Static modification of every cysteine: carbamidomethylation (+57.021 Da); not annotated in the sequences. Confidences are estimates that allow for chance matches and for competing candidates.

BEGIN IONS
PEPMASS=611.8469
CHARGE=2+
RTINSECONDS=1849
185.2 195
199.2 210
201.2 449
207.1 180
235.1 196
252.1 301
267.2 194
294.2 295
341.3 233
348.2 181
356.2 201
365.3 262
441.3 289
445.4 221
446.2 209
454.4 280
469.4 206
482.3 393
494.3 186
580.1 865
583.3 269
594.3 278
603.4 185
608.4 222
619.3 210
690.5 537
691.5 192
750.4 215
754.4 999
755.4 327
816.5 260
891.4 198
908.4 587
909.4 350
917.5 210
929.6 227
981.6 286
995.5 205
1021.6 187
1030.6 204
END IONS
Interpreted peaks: 294.2 y_2 | 754.4 y_6 | 981.6 y_8 | 356.2 b_3 | 469.4 b_4 | 816.5 b_7 | 929.6 b_8 | 482.3 y_8-H2O++ | 441.3 a_4 | 755.4 y_6 isotope
Sequence: KLNIPSYIM[Oxidation]K (confidence 98%)
PTMs: oxidation on M9 | Chemical formula: C56H95N13O15S | Monoisotopic mass: 1221.6791 Da | Matched intensity: 30% | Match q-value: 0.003 | Order not shown by the fragments: K1-L2, P5-Y7, M9-K10

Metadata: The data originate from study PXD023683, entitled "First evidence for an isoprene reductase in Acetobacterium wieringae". The sample: organism: enrichment culture (Acetobacterium wieringae and Comamonas sp.); material: cells; medium: H2/bicarbonate minimal medium; treatment: isoprene; time: 10 days. Digestion protease: trypsin. Setup: Orbitrap Fusion Lumos, HCD. MS2 resolution: low (0.5 m/z tolerance).